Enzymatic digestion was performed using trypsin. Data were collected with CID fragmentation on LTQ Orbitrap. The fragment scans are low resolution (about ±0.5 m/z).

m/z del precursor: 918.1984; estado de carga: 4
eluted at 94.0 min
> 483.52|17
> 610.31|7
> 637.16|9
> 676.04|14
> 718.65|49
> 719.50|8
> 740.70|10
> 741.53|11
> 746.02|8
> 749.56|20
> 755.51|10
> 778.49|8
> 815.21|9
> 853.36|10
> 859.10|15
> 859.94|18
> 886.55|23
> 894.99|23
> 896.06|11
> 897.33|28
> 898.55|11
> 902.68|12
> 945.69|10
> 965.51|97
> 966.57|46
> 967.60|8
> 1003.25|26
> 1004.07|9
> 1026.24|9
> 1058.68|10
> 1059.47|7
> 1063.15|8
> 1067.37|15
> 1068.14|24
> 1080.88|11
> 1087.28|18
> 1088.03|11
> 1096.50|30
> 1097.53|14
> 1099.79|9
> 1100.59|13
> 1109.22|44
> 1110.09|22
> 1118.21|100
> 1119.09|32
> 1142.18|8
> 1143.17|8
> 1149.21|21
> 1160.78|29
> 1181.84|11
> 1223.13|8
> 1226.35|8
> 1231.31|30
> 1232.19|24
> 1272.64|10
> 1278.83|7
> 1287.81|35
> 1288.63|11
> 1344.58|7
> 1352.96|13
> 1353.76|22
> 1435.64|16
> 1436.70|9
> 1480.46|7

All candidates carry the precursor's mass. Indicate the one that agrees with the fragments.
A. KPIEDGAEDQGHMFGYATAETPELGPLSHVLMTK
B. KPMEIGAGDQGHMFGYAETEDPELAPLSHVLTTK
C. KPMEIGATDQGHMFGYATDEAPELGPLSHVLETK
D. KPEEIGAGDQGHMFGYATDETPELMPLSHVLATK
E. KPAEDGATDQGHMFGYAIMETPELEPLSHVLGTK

Choice D (KPEEIGAGDQGHMFGYATDETPELMPLSHVLATK). Ion types: b and y; matched: 6 for A, 8 for B, 4 for C, 28 for D and 9 for E.

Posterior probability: 0.99
Fragment ions: 610.31 b12++, 637.16 b6-NH3, 676.04 b13++, 718.65 y13++, 749.56 b14++, 755.51 y7, 894.99 b17++, 897.33 b9, 945.69 b18++, 965.51 y9, 966.57 y9 iso1, 1003.25 b19++, 1063.15 y30+++, 1067.37 b20++, 1087.28 y20++, 1096.50 y10, 1097.53 y10 iso1, 1118.21 b21++, 1160.78 y21++, 1226.35 y22++, 1231.31 b23++, 1287.81 b24++, 1352.96 b25++, 1435.64 y13, 1436.70 y13 iso1, 1480.46 b14-NH3